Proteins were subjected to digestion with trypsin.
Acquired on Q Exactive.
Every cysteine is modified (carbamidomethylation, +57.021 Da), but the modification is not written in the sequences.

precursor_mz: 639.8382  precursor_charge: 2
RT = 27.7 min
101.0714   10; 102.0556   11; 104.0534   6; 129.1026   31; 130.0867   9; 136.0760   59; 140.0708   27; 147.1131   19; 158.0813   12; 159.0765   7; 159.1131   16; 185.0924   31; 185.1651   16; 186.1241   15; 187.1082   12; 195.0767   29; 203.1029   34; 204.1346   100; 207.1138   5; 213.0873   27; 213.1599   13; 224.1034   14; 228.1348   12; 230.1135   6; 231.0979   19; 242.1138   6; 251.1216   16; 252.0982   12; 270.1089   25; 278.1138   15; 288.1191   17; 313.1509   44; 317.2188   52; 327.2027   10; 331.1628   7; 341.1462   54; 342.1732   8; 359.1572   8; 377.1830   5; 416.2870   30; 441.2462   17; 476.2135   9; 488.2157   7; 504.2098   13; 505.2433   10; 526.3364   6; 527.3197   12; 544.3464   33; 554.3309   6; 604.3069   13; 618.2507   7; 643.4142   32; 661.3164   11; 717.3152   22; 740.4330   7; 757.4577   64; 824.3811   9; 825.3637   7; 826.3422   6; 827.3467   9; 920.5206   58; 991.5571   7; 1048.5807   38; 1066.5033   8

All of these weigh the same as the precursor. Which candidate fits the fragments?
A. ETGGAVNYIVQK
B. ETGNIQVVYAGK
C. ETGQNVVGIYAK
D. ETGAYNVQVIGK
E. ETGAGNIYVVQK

Candidate D. The matched b and y ions number 5 for A, 6 for B, 5 for C, 13 for D and 7 for E.

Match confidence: 0.99
Ions assigned: imm. Q at 101.0714, a1 at 102.0556, y1-H2O at 129.1026, y1-NH3 at 130.0867, imm. Y at 136.0760, y1 at 147.1131, TG internal at 159.0765, VI-CO internal at 185.1651, y2-H2O at 186.1241, y2-NH3 at 187.1082, a2 at 203.1029, y2 at 204.1346, b2-H2O at 213.0873, VI internal at 213.1599, VQ internal at 228.1348, TGA internal at 230.1135, b2 at 231.0979, b3-H2O at 270.1089, YN internal at 278.1138, b3 at 288.1191, y3 at 317.2188, VQV internal at 327.2027, a4 at 331.1628, b4-H2O at 341.1462, NVQ internal at 342.1732, b4 at 359.1572, YNV internal at 377.1830, y4 at 416.2870, NVQV internal at 441.2462, b5-H2O at 504.2098, YNVQ internal at 505.2433, y5-NH3 at 527.3197, y5 at 544.3464, b6-H2O at 618.2507, y6 at 643.4142, b7-H2O at 717.3152, y7-NH3 at 740.4330, y7 at 757.4577, y8 at 920.5206, y9 at 991.5571, y10 at 1048.5807